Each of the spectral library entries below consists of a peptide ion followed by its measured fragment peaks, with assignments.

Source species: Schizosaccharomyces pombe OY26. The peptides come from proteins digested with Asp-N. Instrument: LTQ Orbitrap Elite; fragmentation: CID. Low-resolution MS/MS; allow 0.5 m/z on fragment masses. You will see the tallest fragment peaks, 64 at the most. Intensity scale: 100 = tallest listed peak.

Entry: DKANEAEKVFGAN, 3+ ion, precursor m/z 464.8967
133.08	3	y1
244.07	2	?
251.06	2	?
261.05	3	y3
279.34	3	?
292.57	3	?
315.15	5	?
323.01	2	?
351.01	2	?
353.09	2	?
364.96	2	?
371.16	4	?
371.97	2	?
375.28	3	?
379.10	3	?
388.48	3	?
391.30	3	?
392.93	2	?
402.95	4	?
404.82	4	?
407.12	2	?
408.17	5	y4
412.23	2	?
419.00	4	?
421.31	6	?
423.86	2	?
426.92	4	?
429.04	11	?
430.94	2	?
432.05	5	?
432.98	3	?
433.87	3	?
435.06	2	?
436.10	4	?
437.21	3	?
438.25	2	?
493.29	9	b9^2
499.15	3	?
503.31	10	?
504.35	2	?
508.81	2	?
514.65	2	?
537.22	2	?
538.28	3	?
552.44	3	?
557.39	2	?
558.22	10	b5
559.23	3	b5 isotope
561.53	2	?
566.89	23	b10^2
575.24	2	y11^2
595.45	11	b11^2
617.05	4	?
618.33	3	?
622.25	10	b12-NH3^2 or b12-H2O^2
629.28	3	b6
630.93	100	b12^2
632.24	4	?
635.56	3	?
650.62	2	?
703.35	3	?
747.28	4	?
758.33	10	b7
764.38	7	y7
Posterior probability: 0.99

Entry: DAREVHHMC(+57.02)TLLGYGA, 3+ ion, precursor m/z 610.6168
355.25	5	?
507.59	7	?
510.89	5	?
552.87	19	y10-H2O^2
554.04	10	?
557.26	6	?
562.16	9	y10^2 or b14^3
564.08	4	?
566.30	10	?
566.99	7	?
568.57	13	b9^2
575.16	9	?
578.54	5	?
579.27	5	?
581.12	38	b15^3
582.32	7	?
583.39	9	?
636.46	4	?
638.58	5	?
639.60	5	?
649.02	7	?
652.23	20	?
655.90	4	?
660.71	4	?
664.76	13	?
666.82	8	?
668.51	13	?
671.64	7	?
676.04	22	b11^2
679.70	5	?
681.36	5	?
685.55	7	?
686.34	4	?
686.96	7	?
689.90	32	?
694.71	8	?
702.66	5	?
705.62	5	?
706.59	6	?
707.81	6	?
710.35	29	?
726.53	6	?
732.57	43	b12^2
743.41	7	?
744.26	4	?
752.01	5	?
757.33	5	?
758.29	6	?
761.06	100	b13^2
762.35	5	?
771.04	5	?
775.85	4	?
776.51	4	?
787.22	6	?
800.04	19	?
815.14	25	?
828.32	6	?
831.68	5	?
832.50	23	?
833.66	7	?
837.54	7	?
842.62	87	b14^2
843.67	5	?
871.25	12	b15^2
Posterior probability: 0.99

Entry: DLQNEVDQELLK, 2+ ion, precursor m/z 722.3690
459.21	10	?
460.19	10	?
502.33	11	y4
514.25	12	?
515.23	16	?
563.25	13	?
573.22	12	?
590.24	17	?
591.22	39	?
599.33	22	?
600.16	27	b5
608.31	26	y10^2
623.23	10	?
624.30	13	?
625.32	9	?
630.48	12	?
634.28	9	?
648.93	12	?
654.84	100	?
668.81	19	?
670.15	9	?
674.32	11	?
676.29	10	?
677.61	12	?
678.40	10	?
682.26	10	b6-NH3
684.57	9	?
685.20	10	?
686.32	11	?
689.36	9	?
745.40	49	y6
760.31	13	?
767.14	12	?
770.23	20	?
772.18	14	?
775.31	8	?
776.37	8	?
777.51	10	?
778.85	13	?
782.54	13	?
786.26	10	?
787.75	14	?
793.97	15	?
794.99	27	?
800.94	11	?
802.53	12	?
804.49	8	?
809.27	9	?
820.62	16	?
839.31	9	?
842.46	12	?
843.43	8	?
844.40	52	y7
847.38	12	?
853.16	15	?
875.01	16	?
880.69	21	?
908.91	9	?
951.47	12	?
973.44	13	y8
981.98	13	?
1087.49	28	y9
1184.46	10	b10
1297.56	11	b11
Posterior probability: 0.99

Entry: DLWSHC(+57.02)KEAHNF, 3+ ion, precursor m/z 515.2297
159.06	3	immonium W
183.22	3	?
201.01	21	a2
229.04	5	b2
285.22	4	?
366.21	3	?
424.12	2	?
433.78	4	?
439.59	12	y10^3
453.45	6	?
454.51	4	?
460.03	4	?
460.66	10	?
462.92	4	?
466.40	14	?
469.57	3	?
477.27	12	y11^3
480.23	2	?
481.58	2	?
482.79	4	?
486.34	3	?
488.25	3	y4
489.09	3	?
521.62	3	?
522.41	6	?
544.14	5	?
551.76	6	?
553.19	4	?
554.29	2	?
556.09	3	?
557.11	5	?
559.54	9	?
561.88	4	?
565.52	36	y9^2
567.27	5	?
571.25	4	?
572.20	3	?
576.27	16	?
578.23	2	?
579.17	3	?
581.99	3	?
584.54	3	?
585.31	4	?
586.71	5	?
588.63	3	?
602.80	2	?
603.79	5	?
605.41	2	?
610.05	30	?
614.60	3	?
615.91	3	?
617.20	3	y5
623.79	4	?
633.16	18	b10^2
635.81	4	?
639.53	3	?
641.05	5	?
649.10	3	?
650.02	21	?
657.95	10	?
658.72	100	y10^2
681.56	3	?
690.44	13	?
699.03	8	?
Posterior probability: 0.99